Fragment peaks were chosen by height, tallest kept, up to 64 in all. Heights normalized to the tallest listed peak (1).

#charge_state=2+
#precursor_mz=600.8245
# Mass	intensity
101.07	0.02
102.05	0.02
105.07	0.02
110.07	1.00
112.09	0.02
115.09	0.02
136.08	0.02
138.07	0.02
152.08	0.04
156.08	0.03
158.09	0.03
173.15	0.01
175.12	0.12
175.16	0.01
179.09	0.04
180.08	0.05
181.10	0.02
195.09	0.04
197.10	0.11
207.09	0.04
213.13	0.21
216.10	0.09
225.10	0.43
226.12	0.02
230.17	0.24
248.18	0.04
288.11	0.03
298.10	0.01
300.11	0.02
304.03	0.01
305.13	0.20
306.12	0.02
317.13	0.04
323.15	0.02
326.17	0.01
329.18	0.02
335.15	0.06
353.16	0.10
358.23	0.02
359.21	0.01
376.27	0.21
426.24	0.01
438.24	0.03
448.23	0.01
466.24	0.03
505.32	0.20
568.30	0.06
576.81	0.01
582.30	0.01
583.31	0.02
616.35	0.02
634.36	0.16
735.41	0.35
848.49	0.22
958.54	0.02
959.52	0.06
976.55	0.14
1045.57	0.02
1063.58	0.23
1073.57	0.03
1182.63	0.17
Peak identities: Imm-Q = 101.07; Imm-E = 102.05; Imm-H = 110.07; a2 = 197.10; b2-H2O = 207.09; int. SQ = 216.10; b2 = 225.10; intact tag = 230.17; int. SQL = 329.18; b3-H2O = 335.15; b3 = 353.16; y1 = 376.27; a4 = 438.24; b4-H2O = 448.23; b4 = 466.24; y2 = 505.32; y3-H2O = 616.35; y3 = 634.36; y4 = 735.41; y5 = 848.49; y6-H2O = 958.54; y6-NH3 = 959.52; y6 = 976.55; y7-H2O = 1045.57; y7 = 1063.58
ID: HSQLTEEK[TMT6plex] (confidence 0.99)
Molecular formula: C48[13C]4H86N13[15N]O18 | Precursor mass error: -0.4 ppm | Bonds covered: 7 of 7 | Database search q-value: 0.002 | Protein: Myosin-11 (MYH11, P35749) | Residues: 882-889 | Residues the ladder does not order: none

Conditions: Sample source (organism): Homo sapiens. Proteins were proteolysed with trypsin. Instrument of acquisition: Q Exactive HF-X. Fragment peaks have been charge-reduced to 1+ wherever their charge could be determined.